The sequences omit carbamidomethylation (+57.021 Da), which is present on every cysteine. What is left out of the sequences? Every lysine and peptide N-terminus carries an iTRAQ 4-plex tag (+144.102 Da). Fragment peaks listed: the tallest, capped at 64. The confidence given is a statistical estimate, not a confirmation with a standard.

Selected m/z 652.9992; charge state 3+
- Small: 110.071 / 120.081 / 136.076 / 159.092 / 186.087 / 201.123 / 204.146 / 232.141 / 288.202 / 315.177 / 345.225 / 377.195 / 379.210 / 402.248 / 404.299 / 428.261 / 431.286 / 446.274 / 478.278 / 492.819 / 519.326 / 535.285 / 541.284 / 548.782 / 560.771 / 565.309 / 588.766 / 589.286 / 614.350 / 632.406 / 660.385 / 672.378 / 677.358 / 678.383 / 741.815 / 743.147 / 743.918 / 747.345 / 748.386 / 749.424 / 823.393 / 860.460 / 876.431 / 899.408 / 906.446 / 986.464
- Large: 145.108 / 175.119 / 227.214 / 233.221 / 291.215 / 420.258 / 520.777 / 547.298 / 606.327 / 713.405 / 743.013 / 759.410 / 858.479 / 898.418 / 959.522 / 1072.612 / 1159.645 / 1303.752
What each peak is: 175.119 [y1]; 232.141 [y2]; 823.393 [y7]; 986.464 [y8]; 136.076 [imm Y]; 145.108 [cleaved tag]
Rank 1: VVLCAGQVYYDLEAGR
Match probability: 0.55
Other candidates: another sequence or form (0.45)
Neutral mass: 1955.976 Da

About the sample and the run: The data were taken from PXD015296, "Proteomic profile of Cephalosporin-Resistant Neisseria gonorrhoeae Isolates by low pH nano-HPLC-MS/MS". The sample comes from Neisseria gonorrhoeae. Conditions of this sample: material: cells; medium: GC agar; time: 20 h growth; extract: whole-cell lysate, tryptic peptides; itraq channels: reference strain ATCC 49226 (114) and three cephalosporin-resistant clinical isolates (115, 116, 117). Enzymatic digestion was performed using trypsin. The peptides were measured on Q Exactive.